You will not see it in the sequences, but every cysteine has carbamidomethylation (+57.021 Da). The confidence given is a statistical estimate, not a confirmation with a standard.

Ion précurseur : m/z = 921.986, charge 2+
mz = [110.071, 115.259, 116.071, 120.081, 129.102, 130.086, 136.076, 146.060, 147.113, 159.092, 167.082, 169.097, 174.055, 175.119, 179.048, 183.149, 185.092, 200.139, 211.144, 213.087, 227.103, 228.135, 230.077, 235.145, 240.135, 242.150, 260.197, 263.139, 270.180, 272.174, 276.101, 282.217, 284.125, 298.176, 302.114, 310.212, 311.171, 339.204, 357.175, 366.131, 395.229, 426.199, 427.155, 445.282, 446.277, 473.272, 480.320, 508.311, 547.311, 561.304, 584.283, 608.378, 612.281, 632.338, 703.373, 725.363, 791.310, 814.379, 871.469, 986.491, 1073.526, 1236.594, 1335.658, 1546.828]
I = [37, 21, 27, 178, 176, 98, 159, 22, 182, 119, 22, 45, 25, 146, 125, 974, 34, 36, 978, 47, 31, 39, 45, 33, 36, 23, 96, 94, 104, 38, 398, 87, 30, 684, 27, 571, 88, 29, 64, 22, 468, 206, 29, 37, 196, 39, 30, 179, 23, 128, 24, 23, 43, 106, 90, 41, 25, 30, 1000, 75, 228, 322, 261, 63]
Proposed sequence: [+27.9949]-GVLPIVYSDPAAADWLK
Assignment confidence: 90%
Other possibilities: n/a
Modified residues: formylation on the N-terminus; Calculated monoisotopic mass: 1841.9564 Da; Backbone bonds with an ion: 14 of 16; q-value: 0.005; Organism: Spodoptera frugiperda; Neutral mass: 1841.957 Da; Stretches of unproven order: G1-V2, P10-A11
Fragment matches:
871.469: y8+
211.144: internal LP
183.149: internal LP-CO
298.176: b3+
310.212: internal VLP
395.229: b4+
1236.594: y11+
1335.658: y12+
1073.526: y10+
426.199: internal PAAAD
446.277: y3+
147.113: y1+
508.311: b5+
129.102: y1-H2O+
136.076: Y immonium
561.304: y4+
159.092: W immonium
632.338: y5+
270.180: a3+
130.086: y1-NH3+
260.197: y2+
263.139: internal VY
703.373: y6+
311.171: internal PAAA
986.491: y9+
213.087: internal DP
169.097: internal PA
612.281: internal PAAADW
240.135: internal PAA
185.092: b2+
235.145: internal VY-CO
284.125: internal DPA
480.320: a5+
302.114: internal DW
167.082: b2-H2O+
366.131: internal YSD

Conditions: Species listed for the study: Spodoptera frugiperda and Trichoplusia ni. Recorded for this sample: strain: Sf21; material: cells; extract: tryptic peptides, high pH reversed-phase prefractionated; method: MaxQuant Andromeda peak list, HCD FTMS. Proteolysis: trypsin. Peaks come from MaxQuant's processed lists, in which most multiply charged fragments are given as 1+.